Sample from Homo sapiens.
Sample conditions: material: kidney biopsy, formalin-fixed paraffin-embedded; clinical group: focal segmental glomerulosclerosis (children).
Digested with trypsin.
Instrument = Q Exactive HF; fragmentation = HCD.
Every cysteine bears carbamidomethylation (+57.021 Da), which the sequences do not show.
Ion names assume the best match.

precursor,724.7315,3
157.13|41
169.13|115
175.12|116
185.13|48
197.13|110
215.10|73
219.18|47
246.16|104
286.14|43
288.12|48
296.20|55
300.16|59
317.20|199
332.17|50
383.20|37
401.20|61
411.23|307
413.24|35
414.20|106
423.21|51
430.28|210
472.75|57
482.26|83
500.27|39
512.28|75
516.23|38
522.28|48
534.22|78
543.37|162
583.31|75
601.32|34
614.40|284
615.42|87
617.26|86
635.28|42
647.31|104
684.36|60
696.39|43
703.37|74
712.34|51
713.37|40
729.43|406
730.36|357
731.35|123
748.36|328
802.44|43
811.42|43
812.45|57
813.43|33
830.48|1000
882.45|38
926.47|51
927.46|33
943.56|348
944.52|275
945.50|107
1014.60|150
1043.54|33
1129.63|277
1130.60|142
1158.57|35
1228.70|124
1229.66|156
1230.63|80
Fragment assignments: [(157.13, "a2"), (169.13, "internal-PV-CO"), (175.12, "y1"), (185.13, "b2"), (197.13, "internal-PV"), (215.10, "internal-VD"), (246.16, "y2"), (286.14, "internal-VDA"), (288.12, "internal-TDA"), (296.20, "internal-PVV"), (317.20, "y3"), (332.17, "b3"), (401.20, "internal-DAIT"), (411.23, "internal-PVVD"), (430.28, "y4"), (482.26, "internal-PVVDA"), (534.22, "b5"), (543.37, "y5"), (583.31, "b6-CH4SO"), (614.40, "y6"), (647.31, "b6"), (684.36, "b7-CH4SO"), (729.43, "y7"), (748.36, "b7"), (830.48, "y8"), (926.47, "b9-H2O"), (943.56, "y9"), (1014.60, "y10"), (1043.54, "b10"), (1129.63, "y11"), (1158.57, "b11"), (1228.70, "y12")]
First choice: LAM(ox)SDLTPVVDAITDALLAAR, probability 99%
Modified residues: oxidation on M3 | Elemental formula: C94H162N24O32S | Precursor mass error: +10.1 ppm | Backbone bonds with an ion: 17 of 20 | Neutral mass: 2171.173 Da | Order taken from the database: L1-A2, S4-D5, P8-V9